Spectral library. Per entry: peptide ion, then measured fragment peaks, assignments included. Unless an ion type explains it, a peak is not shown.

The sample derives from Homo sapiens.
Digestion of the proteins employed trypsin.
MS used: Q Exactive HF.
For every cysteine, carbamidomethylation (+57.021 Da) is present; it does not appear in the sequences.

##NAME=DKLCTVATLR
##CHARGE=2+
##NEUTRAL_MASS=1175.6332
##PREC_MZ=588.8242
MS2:
1. 84.081, 362 Imm-K-NH3
2. 86.097, 329 Imm-L/I
3. 88.040, 33 a1
4. 133.042, 60 Imm-C(cam)
5. 175.119, 161 y1
6. 201.124, 35 int. TV
7. 226.118, 462 b2-H2O
8. 227.102, 52 b2-NH3
9. 242.186, 112 int. KL
10. 244.129, 354 b2
11. 271.178, 35 y2-NH3
12. 288.202, 39 y2
13. 329.217, 33 a3
14. 339.203, 185 b3-H2O
15. 357.213, 247 b3
16. 389.251, 49 y3
17. 460.284, 145 y4
18. 517.243, 44 b4
19. 531.309, 97 y9²⁺
20. 559.356, 163 y5
21. 579.815, 118 precursor-H2O²⁺
22. 660.403, 374 y6
23. 820.434, 999 y7
24. 933.518, 645 y8
END
Confidence: 99%